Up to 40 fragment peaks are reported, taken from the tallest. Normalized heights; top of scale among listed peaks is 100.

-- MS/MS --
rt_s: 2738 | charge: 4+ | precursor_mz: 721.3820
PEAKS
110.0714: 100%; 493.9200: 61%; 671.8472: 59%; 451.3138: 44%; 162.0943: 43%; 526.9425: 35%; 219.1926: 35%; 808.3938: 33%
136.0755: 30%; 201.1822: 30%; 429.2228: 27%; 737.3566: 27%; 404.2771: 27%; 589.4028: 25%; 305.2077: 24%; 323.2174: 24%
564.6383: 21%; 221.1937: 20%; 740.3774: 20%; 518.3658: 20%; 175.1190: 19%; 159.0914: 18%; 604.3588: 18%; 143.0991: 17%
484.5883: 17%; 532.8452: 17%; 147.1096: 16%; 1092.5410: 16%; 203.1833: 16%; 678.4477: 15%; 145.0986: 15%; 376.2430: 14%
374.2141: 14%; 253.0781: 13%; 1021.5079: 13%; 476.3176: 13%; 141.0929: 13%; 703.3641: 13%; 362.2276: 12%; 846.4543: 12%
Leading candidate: (itraq8)-AAGTDHVTVADHVLVANVASFEAAGR [probable, 90%]
Chemical formula: C118[13C]7H200N37[15N]O40; Calculated mass: 2881.4989 Da; Precursor mass error: -0.0 ppm; Share of listed intensity explained: 47%; Cleavages seen: 11 of 25; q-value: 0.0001; Neutral mass: 2881.499 Da; Cleavage: one end was not made by the enzyme
Peak assignments:
175.1190	y1
374.2141	y4
737.3566	y7
808.3938	y8
1021.5079	y10
1092.5410	y11
429.2228	b6^2
671.8472	b11^2
740.3774	b12^2
493.9200	b12^3
526.9425	b13^3
846.4543	b14^2
564.6383	b14^3
476.3176	a3
110.0714	imm. H

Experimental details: Sample: Penaeus vannamei. Conditions of this sample: material: hepatopancreas; treatment: white spot syndrome virus infection; time: 12 h post infection. Enzyme used for proteolysis: trypsin. The data come from Q Exactive HF.